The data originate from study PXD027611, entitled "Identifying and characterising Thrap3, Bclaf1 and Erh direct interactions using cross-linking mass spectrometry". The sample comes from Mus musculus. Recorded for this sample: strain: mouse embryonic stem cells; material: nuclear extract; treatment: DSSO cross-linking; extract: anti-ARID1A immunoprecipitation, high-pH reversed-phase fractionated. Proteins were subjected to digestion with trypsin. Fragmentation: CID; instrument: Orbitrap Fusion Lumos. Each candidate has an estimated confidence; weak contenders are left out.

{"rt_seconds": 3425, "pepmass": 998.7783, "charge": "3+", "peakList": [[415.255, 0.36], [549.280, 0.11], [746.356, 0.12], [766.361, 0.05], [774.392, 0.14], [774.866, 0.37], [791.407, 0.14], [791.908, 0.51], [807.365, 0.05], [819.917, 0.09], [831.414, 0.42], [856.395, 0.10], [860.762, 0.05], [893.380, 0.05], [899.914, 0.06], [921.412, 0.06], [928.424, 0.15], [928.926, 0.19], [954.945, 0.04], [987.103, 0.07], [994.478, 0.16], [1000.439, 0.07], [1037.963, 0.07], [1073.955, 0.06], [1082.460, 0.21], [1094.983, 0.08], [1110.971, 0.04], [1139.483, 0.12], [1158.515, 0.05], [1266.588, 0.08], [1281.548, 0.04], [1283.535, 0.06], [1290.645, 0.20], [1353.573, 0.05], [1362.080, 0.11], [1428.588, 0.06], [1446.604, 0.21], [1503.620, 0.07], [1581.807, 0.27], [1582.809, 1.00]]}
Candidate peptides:
- SGVGSYQQNSMGSYGPQGSQYGPQGGYPR - fairly high
Molecular formula: C127H184N38O45S; Share of listed intensity explained: 42%; Cleavages seen: 13 of 28; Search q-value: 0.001; Protein: AT-rich interactive domain-containing protein 1A (Arid1a, A2BH40); Taxon: Mus musculus; Neutral mass: 2993.313 Da; Stretches of unproven order: S1-Q7, S10-M11, P16-Q17, G18-Q20, P23-Q24, G25-R29
Peak labels:
- y5, 549.28
- y14²⁺, 746.36
- y7, 774.39
- y15²⁺, 774.87
- b8, 807.37
- y8, 831.41
- y16²⁺, 856.40
- y17²⁺, 899.91
- b9, 921.41
- y18²⁺, 928.42
- y18²⁺ 13C, 928.93
- y9, 994.48
- b11, 1139.48
- y22²⁺, 1158.52
- y12, 1266.59
- b13, 1283.54
- b14-H2O, 1428.59
- b14, 1446.60
- b15, 1503.62